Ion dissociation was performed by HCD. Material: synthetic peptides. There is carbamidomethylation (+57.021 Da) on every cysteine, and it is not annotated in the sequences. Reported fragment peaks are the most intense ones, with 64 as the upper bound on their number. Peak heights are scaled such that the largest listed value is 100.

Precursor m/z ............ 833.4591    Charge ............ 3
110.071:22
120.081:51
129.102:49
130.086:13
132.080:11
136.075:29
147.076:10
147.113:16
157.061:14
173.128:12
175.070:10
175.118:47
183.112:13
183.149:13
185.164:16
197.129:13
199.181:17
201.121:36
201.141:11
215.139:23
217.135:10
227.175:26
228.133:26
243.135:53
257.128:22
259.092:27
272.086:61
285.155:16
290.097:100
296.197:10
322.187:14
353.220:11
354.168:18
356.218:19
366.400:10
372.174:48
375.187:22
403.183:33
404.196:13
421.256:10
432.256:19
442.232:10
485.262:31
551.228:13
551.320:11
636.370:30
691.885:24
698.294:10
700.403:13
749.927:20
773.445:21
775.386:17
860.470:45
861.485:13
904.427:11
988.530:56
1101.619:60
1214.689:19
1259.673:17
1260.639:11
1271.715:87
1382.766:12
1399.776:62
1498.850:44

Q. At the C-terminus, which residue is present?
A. That is arginine (R).

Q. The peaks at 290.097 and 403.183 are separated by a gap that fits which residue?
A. Gap of 113.086 observed, consistent with residue mass 113.084 for leucine or isoleucine (L/I).

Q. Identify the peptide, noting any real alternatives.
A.
  SSDILEELIVQGIIQSHSKVFR - secure, 99%

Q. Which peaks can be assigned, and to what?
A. y1 = 175.118; y2 = 322.187; y3 = 421.256; y5 = 636.370; y6 = 773.445; y7 = 860.470; y8 = 988.530; y9 = 1101.619; y9²⁺ = 551.320; y10 = 1214.689; y11 = 1271.715; y12 = 1399.776; y12²⁺ = 700.403; y13 = 1498.850; y13²⁺ = 749.927; b2 = 175.070; b3 = 290.097; b4 = 403.183; y12-NH3 = 1382.766; y12-NH3²⁺ = 691.885; b2-H2O = 157.061; b3-H2O = 272.086; a2 = 147.076; a4 = 375.187; IL-CO internal = 199.181; LE-CO internal = 215.139; IL internal = 227.175; VQ internal = 228.133; LE internal = 243.135; EE internal = 259.092; VQG internal = 285.155; LEE-H2O internal = 354.168; ILE internal = 356.218; LEE internal = 372.174; ILEE internal = 485.262; immonium H = 110.071; immonium F = 120.081

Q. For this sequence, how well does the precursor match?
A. That is an error of +0.6 ppm, since the calculated m/z is 833.4586.

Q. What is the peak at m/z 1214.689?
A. The m/z 1214.689 peak is y10, meaning the last 10 residues (IIQSHSKVFR), charge 1+.

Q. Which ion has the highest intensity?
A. The peak at m/z 290.097 is the ion b3, which here means the first 3 residues (SSD), charge 1+.